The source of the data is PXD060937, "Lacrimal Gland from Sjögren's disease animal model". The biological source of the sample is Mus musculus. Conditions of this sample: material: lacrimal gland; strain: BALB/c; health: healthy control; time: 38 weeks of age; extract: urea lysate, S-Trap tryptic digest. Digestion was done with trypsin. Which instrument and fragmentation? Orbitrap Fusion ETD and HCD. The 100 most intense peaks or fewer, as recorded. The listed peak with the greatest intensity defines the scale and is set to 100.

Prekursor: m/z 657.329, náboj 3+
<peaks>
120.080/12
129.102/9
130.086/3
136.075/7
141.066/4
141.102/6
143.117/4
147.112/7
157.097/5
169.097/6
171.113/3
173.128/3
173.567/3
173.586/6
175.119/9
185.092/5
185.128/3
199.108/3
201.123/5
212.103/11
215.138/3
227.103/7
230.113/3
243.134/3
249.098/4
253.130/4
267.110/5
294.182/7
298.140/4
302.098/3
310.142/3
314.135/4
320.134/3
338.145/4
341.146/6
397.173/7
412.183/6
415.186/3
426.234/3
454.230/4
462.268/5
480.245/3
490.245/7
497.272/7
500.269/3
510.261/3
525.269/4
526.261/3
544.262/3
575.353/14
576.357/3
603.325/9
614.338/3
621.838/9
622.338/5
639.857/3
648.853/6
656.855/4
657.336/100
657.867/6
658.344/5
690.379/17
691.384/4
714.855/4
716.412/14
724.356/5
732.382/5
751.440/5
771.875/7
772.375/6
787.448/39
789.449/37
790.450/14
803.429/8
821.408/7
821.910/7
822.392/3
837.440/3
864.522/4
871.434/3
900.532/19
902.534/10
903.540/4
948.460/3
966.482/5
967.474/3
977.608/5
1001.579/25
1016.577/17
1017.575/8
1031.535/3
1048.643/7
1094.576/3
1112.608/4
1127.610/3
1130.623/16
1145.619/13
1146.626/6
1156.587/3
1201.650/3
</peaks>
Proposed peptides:
#1 GTAVVN(+0.98)GEFKELSLDDFK [75%]
Measured neutral mass: 1968.965 Da
Fragment annotation:
- y1, 147.112
- y2, 294.182
- y6, 724.356
- y7, 837.440
- y8, 966.482
- y9, 1094.576
- y13++, 771.875
- y14++, 821.408
- b3, 230.113
- y1-H2O, 129.102
- y1-NH3, 130.086
- y8-H2O, 948.460
- b2-H2O, 141.066
- b3-H2O, 212.103
- b6-H2O, 525.269
- b6-NH3, 526.261
- precursor+++, 657.336
- F immonium, 120.080
- y13++ 13C, 772.375
- y14++ 13C, 821.910